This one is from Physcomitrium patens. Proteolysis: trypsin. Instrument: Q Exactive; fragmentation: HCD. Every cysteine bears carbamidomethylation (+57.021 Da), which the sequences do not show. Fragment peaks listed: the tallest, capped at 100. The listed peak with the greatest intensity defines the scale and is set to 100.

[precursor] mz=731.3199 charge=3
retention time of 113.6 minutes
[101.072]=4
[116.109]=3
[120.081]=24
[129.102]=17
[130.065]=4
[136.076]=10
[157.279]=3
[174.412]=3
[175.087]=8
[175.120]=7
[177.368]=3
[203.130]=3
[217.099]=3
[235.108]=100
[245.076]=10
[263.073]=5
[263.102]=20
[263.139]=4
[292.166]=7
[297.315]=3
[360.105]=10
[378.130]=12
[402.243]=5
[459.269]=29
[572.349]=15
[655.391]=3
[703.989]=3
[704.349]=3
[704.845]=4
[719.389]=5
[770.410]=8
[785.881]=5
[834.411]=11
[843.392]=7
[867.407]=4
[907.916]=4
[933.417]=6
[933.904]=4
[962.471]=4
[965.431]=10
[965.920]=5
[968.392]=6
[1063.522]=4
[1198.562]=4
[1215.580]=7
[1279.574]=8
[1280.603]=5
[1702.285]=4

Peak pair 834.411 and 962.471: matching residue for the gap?
Taking the difference yields 128.060, in agreement with glutamine (Q), residue mass 128.059.

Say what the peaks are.
175.12 y1, 402.24 y3, 459.27 y4, 572.35 y5, 719.39 y6, 834.41 y7, 962.47 y8, 1063.52 y9, 704.35 y12 2+, 785.88 y13 2+, 843.39 y14 2+, 907.92 y15 2+, 965.43 y16 2+, 263.10 b2, 378.13 b3, 655.39 y6-CH4SO, 235.11 a2, 245.08 internal-DE, 292.17 internal-YK, 360.11 internal-DED, 101.07 imm. Q, 120.08 imm. F, 136.08 imm. Y, 704.85 y12 2+ iso1

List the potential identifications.
DFDEDYKSETQDM[+15.9949]IGQVR - 0.99

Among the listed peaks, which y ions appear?
y1, y3, y4, y5, y6, y7, y8, y9, y12, y13, y14, y15 and y16.

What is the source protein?
Uncharacterized protein (LOC112286755, A0A2K1K4M2), residues 82 to 99.

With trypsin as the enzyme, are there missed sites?
Yes: after K7 (1 in all).

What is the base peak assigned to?
At m/z 235.108: a2, corresponding to the first 2 residues (DF), charge 1+, minus CO.